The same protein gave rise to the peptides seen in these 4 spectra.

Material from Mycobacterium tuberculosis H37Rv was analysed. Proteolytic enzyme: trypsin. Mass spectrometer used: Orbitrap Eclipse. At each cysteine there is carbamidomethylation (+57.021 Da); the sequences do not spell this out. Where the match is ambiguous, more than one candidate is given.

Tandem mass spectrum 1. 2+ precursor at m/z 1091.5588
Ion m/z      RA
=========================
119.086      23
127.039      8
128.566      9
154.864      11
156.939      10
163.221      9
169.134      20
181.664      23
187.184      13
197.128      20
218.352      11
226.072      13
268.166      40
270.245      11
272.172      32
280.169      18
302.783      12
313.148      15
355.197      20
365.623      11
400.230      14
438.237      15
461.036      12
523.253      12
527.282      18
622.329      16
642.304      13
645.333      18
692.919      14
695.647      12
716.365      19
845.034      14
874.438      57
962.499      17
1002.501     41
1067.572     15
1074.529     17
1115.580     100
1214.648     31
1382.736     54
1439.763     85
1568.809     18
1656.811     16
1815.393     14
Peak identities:
  272.17 y2
  400.23 y4
  645.33 y7
  716.37 y8
  874.44 y10
  1002.50 y11
  1115.58 y12
  1214.65 y13
  1382.74 y15
  1439.76 y16
  1568.81 y17
  527.28 b6
  438.24 b5-H2O
  169.13 internal PV-CO
  197.13 internal PV
  268.17 internal PVA
  355.20 internal PVAS
Top hit: SATPVASEGPAVLQGTAGSTGAPR (almost certain, 99%)

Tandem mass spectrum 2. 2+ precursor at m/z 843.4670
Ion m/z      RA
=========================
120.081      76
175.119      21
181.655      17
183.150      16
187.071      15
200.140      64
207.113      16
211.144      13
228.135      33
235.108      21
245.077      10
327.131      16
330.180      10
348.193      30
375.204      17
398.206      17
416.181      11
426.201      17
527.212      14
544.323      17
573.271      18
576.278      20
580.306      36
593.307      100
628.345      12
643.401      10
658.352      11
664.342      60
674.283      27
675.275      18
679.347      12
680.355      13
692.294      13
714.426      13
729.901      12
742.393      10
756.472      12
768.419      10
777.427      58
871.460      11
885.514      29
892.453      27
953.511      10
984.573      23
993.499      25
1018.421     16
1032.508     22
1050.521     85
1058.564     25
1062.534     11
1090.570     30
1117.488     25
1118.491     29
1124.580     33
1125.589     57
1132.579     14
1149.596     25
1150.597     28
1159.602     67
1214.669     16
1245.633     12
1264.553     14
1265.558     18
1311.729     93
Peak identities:
  175.12 y1
  544.32 y5
  756.47 y7
  885.51 y8
  984.57 y9
  1214.67 y11
  1311.73 y12
  729.90 y13^2
  228.14 b2
  375.20 b3
  1125.59 b10-NH3
  200.14 a2
  120.08 immonium F
Top hit: NIFPTEVELVAAQVR (almost certain, 99%)

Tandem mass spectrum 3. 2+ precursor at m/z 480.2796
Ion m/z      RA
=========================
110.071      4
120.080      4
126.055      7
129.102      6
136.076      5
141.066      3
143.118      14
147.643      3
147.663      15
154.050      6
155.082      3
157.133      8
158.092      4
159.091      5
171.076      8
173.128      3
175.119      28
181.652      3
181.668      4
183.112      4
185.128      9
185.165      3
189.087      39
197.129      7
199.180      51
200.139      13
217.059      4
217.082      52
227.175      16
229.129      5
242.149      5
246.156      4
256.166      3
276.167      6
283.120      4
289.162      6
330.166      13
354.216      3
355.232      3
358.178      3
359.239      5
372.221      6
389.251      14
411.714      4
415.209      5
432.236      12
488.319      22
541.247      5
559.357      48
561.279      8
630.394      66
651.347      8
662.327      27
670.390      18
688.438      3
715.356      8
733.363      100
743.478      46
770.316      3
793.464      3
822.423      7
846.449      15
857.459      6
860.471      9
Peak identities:
  175.12 y1
  276.17 y2
  389.25 y3
  488.32 y4
  559.36 y5
  630.39 y6
  743.48 y7
  217.08 b2
  330.17 b3
  158.09 y1-NH3
  372.22 y3-NH3
  189.09 a2
  157.13 internal LA-CO
  185.13 internal LA
  242.15 internal AAV
  256.17 internal LAA
  355.23 internal LAAV
Top hit: SELAAVLTR (almost certain, 99%)
Probable second peptide in the scan: LLATEWAR (2+), giving b2 227.18, y2 246.16, y3 432.24, y4 561.28, y5 662.33, y6 733.36, y7 846.45

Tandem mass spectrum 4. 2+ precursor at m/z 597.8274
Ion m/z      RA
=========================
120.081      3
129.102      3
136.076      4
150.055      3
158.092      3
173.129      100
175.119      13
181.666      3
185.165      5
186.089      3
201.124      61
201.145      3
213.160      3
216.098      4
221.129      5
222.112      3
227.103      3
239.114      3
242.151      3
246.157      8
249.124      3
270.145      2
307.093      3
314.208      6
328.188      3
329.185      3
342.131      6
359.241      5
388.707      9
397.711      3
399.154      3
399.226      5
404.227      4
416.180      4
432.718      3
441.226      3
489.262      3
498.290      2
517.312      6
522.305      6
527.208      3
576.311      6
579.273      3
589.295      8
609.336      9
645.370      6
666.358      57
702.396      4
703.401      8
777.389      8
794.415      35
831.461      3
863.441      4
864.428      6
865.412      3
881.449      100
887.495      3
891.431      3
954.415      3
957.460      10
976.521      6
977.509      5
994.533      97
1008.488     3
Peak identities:
  175.12 y1
  246.16 y2
  359.24 y3
  522.31 y4
  609.34 y5
  666.36 y6
  794.42 y7
  397.71 y7^2
  881.45 y8
  441.23 y8^2
  994.53 y9
  201.12 b2
  314.21 b3
  158.09 y1-NH3
  777.39 y7-NH3
  388.71 y7-H2O^2
  863.44 y8-H2O
  864.43 y8-NH3
  432.72 y8-NH3^2
  976.52 y9-H2O
  977.51 y9-NH3
  489.26 y9-NH3^2
  173.13 a2
  185.17 internal VL-CO
  186.09 internal QG
  213.16 internal VL
  216.10 internal SQ
  329.19 internal LSQ
  136.08 immonium Y
Top hit: TVLSQGSYLAR (almost certain, 99%)

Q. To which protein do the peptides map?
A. Medium/long-chain-fatty-acid--[acyl-carrier-protein] ligase MbtM (mbtM, P9WQ41).

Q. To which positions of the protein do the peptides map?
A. SELAAVLTR (2-10), TVLSQGSYLAR (111-121), SATPVASEGPAVLQGTAGSTGAPR (144-167), NIFPTEVELVAAQVR (424-438).

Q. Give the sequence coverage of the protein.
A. Of the 521 residues in the protein, the peptides cover 59, or 11%.